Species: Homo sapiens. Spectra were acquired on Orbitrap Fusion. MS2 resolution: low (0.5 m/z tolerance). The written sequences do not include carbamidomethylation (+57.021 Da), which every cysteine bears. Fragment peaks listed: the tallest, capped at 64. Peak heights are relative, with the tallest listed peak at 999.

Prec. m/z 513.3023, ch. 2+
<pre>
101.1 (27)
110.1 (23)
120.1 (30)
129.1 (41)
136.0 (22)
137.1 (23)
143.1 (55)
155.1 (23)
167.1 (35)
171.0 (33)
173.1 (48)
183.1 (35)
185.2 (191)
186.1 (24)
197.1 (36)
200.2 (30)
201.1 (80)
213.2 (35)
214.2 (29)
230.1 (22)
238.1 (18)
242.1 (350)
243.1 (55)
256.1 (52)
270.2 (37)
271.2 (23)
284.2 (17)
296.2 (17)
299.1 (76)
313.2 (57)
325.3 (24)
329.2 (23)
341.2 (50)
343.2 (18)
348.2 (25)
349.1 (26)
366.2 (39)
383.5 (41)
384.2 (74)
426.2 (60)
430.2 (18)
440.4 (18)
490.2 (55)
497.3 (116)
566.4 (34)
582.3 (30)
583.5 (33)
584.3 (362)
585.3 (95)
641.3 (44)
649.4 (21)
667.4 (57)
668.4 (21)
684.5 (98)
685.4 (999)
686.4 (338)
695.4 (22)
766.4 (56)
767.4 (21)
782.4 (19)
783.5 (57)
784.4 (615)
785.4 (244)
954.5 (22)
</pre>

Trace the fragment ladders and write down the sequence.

At charge 2+, a precursor m/z of 513.3023 gives a neutral mass of 1024.590 Da.

y ions in order from the C-terminus, measured from water plus a proton (19.018):
y ion 185.2: +166.2 = a gap of unknown composition
y ion 256.1: +70.9 = A
y ion 384.2: +128.1 = K/Q
y ion 497.3: +113.1 = L/I
y ion 584.3: +87.0 = S
y ion 685.4: +101.1 = T
y ion 784.4: +99.0 = V
y ion 954.5: +170.1 = a gap that could be A + V, or G + L/I
Intact peptide (MH+) less the final y ion: 71.1 = A

Starting from a proton (1.007), the b series reads from the N-terminus:
b ion 129.1: +128.1 = a gap that could be K/Q, or A + G
b ion 242.1: +113.0 = L/I
b ion 341.2: +99.1 = V

Given the precursor mass, the b ion at 129.1 and the y ion at 954.5 break bonds that are 57.0 apart: G

What the steps support is AGLVTSL(K/Q)A[166.2]; they leave the rest open. Read L as L or I.

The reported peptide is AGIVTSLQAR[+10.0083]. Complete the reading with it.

- R[+10.0083]: calculated 166.109, observed 166.2
Peptide mass: 1024.590 Da (calculated).

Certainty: very high, 99%
Marked peaks: y6 685.4 | y7 784.4 | y5 584.3 | b3 242.1 | y6 isotope 686.4 | y7 isotope 785.4 | y1 185.2 | y4 497.3 | y5 isotope 585.3 | y3 384.2 | a4 313.2 | y6-18 667.4 | y7-18 766.4 | y2 256.1 | b4 341.2 | b2 129.1 | y3-18 366.2 | y1-18 167.1 | y5-18 566.4 | a2 101.1 | y9 954.5 | y2-18 238.1